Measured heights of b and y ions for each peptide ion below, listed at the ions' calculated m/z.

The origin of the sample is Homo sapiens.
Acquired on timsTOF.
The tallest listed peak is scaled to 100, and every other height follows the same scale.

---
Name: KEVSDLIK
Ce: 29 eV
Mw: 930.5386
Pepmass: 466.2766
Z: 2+
peak_list:
  - [258.145, 57, "b2"]
  - [373.281, 45, "y3"]
  - [444.245, 27, "b4"]
  - [488.308, 37, "y4"]
  - [559.272, 100, "b5"]
  - [575.340, 61, "y5"]
  - [672.356, 39, "b6"]
  - [674.408, 95, "y6"]
  - [785.440, 52, "b7"]
  - [803.451, 76, "y7"]

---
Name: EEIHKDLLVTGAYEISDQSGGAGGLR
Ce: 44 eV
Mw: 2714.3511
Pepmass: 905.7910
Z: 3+
peak_list:
  - [288.203, 31, "y2"]
  - [401.712, 97, "y9^2+"]
  - [530.305, 48, "y6"]
  - [539.301, 51, "b9^2+"]
  - [559.283, 100, "y12^2+"]
  - [587.326, 39, "y7"]
  - [637.330, 42, "b5"]
  - [653.854, 46, "b12^2+"]
  - [674.358, 44, "y8"]
  - [705.336, 55, "y14^2+"]
  - [735.385, 86, "b13^2+"]
  - [752.357, 33, "b6"]
  - [799.907, 54, "b14^2+"]
  - [802.417, 18, "y9"]
  - [856.449, 51, "b15^2+"]
  - [865.441, 31, "b7"]
  - [917.444, 62, "y10"]
  - [957.478, 16, "b17^2+"]
  - [978.525, 78, "b8"]
  - [1004.476, 51, "y11"]
  - [1077.594, 44, "b9"]
  - [1117.560, 45, "y12"]
  - [1178.642, 7, "b10"]
  - [1246.602, 20, "y13"]
  - [1306.700, 54, "b12"]
  - [1409.666, 40, "y14"]

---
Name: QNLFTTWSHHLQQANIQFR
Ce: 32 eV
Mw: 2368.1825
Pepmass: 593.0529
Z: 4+
peak_list:
  - [322.187, 44, "y2"]
  - [356.193, 25, "b3"]
  - [450.246, 49, "y3"]
  - [563.330, 52, "y4"]
  - [604.309, 93, "b5"]
  - [677.373, 100, "y5"]
  - [683.339, 48, "b11^2+"]
  - [696.368, 54, "y11^2+"]
  - [739.884, 68, "y12^2+"]
  - [747.368, 27, "b12^2+"]
  - [748.410, 36, "y6"]
  - [811.397, 46, "b13^2+"]
  - [832.924, 81, "y13^2+"]
  - [876.469, 18, "y7"]
  - [883.448, 61, "y14^2+"]
  - [891.436, 5, "b7"]
  - [933.972, 62, "y15^2+"]
  - [1004.527, 27, "y8"]
  - [1117.611, 28, "y9"]

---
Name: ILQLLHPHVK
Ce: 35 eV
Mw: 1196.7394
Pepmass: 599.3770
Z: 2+
peak_list:
  - [355.234, 60, "b3"]
  - [468.318, 40, "b4"]
  - [480.293, 100, "y4"]
  - [617.352, 83, "y5"]
  - [718.461, 35, "b6"]
  - [730.436, 37, "y6"]
  - [843.520, 37, "y7"]
  - [952.573, 38, "b8"]
  - [971.578, 86, "y8"]
  - [1084.663, 44, "y9"]

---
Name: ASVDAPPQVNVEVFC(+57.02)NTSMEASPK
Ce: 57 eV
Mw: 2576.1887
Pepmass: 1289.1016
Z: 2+
peak_list:
  - [244.166, 70, "y2"]
  - [373.172, 73, "b4"]
  - [444.209, 79, "b5"]
  - [531.277, 62, "y5"]
  - [749.350, 71, "y7"]
  - [865.441, 66, "b9"]
  - [979.484, 56, "b10"]
  - [1271.539, 100, "y11"]

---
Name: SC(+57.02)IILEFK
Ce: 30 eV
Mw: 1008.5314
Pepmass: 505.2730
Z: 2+
peak_list:
  - [248.070, 65, "b2"]
  - [294.181, 67, "y2"]
  - [361.154, 61, "b3"]
  - [423.224, 98, "y3"]
  - [474.238, 100, "b4"]
  - [536.308, 75, "y4"]
  - [649.392, 40, "y5"]
  - [762.476, 50, "y6"]
  - [922.507, 35, "y7"]

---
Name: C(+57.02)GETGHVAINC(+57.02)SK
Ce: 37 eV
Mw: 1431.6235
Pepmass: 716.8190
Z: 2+
peak_list:
  - [218.059, 13, "b2"]
  - [234.145, 18, "y2"]
  - [347.102, 33, "b3"]
  - [394.175, 31, "y3"]
  - [448.150, 31, "b4"]
  - [505.171, 17, "b5"]
  - [508.218, 62, "y4"]
  - [621.302, 63, "y5"]
  - [642.230, 76, "b6"]
  - [692.340, 94, "y6"]
  - [741.298, 41, "b7"]
  - [791.408, 100, "y7"]
  - [812.336, 43, "b8"]
  - [925.420, 10, "b9"]
  - [928.467, 15, "y8"]
  - [985.488, 46, "y9"]
  - [1039.463, 4, "b10"]
  - [1086.536, 18, "y10"]
  - [1199.493, 5, "b11"]
  - [1215.579, 14, "y11"]
  - [1272.600, 15, "y12"]
  - [1286.525, 2, "b12"]

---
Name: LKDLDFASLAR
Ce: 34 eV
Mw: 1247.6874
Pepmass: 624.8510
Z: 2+
peak_list:
  - [357.213, 29, "b3"]
  - [446.272, 30, "y4"]
  - [517.309, 36, "y5"]
  - [585.324, 22, "b5"]
  - [664.378, 41, "y6"]
  - [732.393, 37, "b6"]
  - [779.405, 83, "y7"]
  - [803.430, 26, "b7"]
  - [890.462, 8, "b8"]
  - [892.489, 11, "y8"]
  - [1007.516, 100, "y9"]

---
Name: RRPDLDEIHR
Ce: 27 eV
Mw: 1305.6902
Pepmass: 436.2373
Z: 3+
peak_list:
  - [377.204, 84, "b6^2+"]
  - [425.262, 57, "y3"]
  - [441.725, 76, "b7^2+"]
  - [554.305, 35, "y4"]
  - [566.797, 86, "b9^2+"]
  - [669.331, 100, "y5"]
  - [753.400, 95, "b6"]
  - [782.416, 63, "y6"]
  - [994.495, 29, "y8"]
  - [995.527, 23, "b8"]